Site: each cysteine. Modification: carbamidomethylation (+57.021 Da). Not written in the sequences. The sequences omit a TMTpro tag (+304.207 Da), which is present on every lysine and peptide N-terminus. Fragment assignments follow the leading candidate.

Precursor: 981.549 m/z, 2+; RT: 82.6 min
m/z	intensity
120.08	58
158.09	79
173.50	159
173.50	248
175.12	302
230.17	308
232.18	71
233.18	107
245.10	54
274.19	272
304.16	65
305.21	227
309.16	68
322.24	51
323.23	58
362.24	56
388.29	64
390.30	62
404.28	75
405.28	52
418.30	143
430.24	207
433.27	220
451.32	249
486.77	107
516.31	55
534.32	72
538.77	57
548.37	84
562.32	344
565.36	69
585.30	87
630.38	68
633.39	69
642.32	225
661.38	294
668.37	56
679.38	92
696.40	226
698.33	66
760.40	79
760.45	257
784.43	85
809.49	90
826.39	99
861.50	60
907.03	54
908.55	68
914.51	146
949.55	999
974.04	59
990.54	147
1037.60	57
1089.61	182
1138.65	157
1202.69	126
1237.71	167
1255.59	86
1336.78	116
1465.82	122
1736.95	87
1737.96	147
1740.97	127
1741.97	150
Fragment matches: y1 = 175.12, y2 = 274.19, y4 = 516.31, y6 = 760.40, b1 = 433.27, b2 = 562.32, b3 = 661.38, b4 = 760.45, b5 = 861.50, b6 = 990.54, b7 = 1089.61, b8 = 1202.69, y1-NH3 = 158.09, y6-CH4SO = 696.40, y7-CH4SO = 809.49, y8-CH4SO = 908.55, y9-CH4SO = 1037.60, y10-CH4SO = 1138.65, y11-CH4SO = 1237.71, y12-CH4SO = 1336.78, y13-CH4SO = 1465.82, a1 = 405.28, a2 = 534.32, a3 = 633.39, p-CH4SO++ = 949.55, whole tag = 305.21
Proposed peptides:
#1 QEVVTEVIPM[Oxidation]LEVR, probability 0.99
Modified residues: oxidation on M10; Theoretical neutral mass: 1961.0828 Da; Intensity explained: 54%; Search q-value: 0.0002; Protein's organism: Rattus norvegicus; Measured neutral mass: 1961.083 Da; Order not shown by the fragments: P9-M10, L11-E12

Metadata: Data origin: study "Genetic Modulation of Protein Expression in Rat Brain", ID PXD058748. Derived from Rattus norvegicus. Recorded for this sample: material: whole brain. Enzyme: trypsin. The peptide ions were fragmented by HCD; the mass spectrometer was Orbitrap Fusion.